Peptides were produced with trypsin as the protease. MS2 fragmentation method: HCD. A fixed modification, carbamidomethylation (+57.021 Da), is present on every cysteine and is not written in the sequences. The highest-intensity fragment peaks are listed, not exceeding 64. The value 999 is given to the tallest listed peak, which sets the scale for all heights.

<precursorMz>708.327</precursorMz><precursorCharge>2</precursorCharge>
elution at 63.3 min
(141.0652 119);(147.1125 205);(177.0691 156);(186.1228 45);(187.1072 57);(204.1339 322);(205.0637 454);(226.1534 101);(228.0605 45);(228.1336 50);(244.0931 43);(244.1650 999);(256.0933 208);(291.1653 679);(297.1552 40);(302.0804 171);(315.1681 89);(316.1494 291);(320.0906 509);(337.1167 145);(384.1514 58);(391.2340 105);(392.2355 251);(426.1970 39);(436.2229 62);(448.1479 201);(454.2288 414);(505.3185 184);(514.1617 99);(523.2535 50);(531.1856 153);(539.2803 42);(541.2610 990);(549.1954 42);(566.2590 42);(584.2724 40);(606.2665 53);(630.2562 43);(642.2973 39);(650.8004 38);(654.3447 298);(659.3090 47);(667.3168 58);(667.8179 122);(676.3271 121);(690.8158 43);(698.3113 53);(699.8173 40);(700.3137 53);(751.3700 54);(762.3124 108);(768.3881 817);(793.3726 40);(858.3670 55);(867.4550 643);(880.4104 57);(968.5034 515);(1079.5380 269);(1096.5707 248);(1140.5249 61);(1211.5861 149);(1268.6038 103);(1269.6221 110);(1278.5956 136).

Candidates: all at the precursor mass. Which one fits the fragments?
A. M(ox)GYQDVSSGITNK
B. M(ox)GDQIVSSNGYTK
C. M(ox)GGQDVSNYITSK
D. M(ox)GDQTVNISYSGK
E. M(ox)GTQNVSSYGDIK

The peptide is M(ox)GDQTVNISYSGK (D).

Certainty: 99%
Assigned peaks: 541.26 -> y5, 768.39 -> y7, 291.17 -> y3, 867.46 -> y8, 968.50 -> y9, 320.09 -> b3, 205.06 -> b2, 454.23 -> y4, 204.13 -> y2, 654.34 -> y6, 1079.54 -> y10-NH3, 1096.57 -> y10, 256.09 -> b3-CH4SO, 147.11 -> y1, 448.15 -> b4, 302.08 -> b3-H2O, 177.07 -> a2, 531.19 -> b5-H2O, 1211.59 -> y11, 676.33 -> precursor-CH4SO++, 141.07 -> b2-CH4SO, 762.31 -> b7, 1268.60 -> y12, 315.17 -> int TVN, 436.22 -> y4-H2O, 384.15 -> b4-CH4SO, 187.11 -> y2-NH3, 858.37 -> b8-NH3, 698.31 -> b7-CH4SO, 700.31 -> precursor-NH3++ 13C, 523.25 -> y5-H2O, 228.13 -> int NI, 186.12 -> y2-H2O, 630.26 -> b6-H2O, 244.09 -> int DQ, 549.20 -> b5, 297.16 -> int TVN-H2O, 699.82 -> precursor-NH3++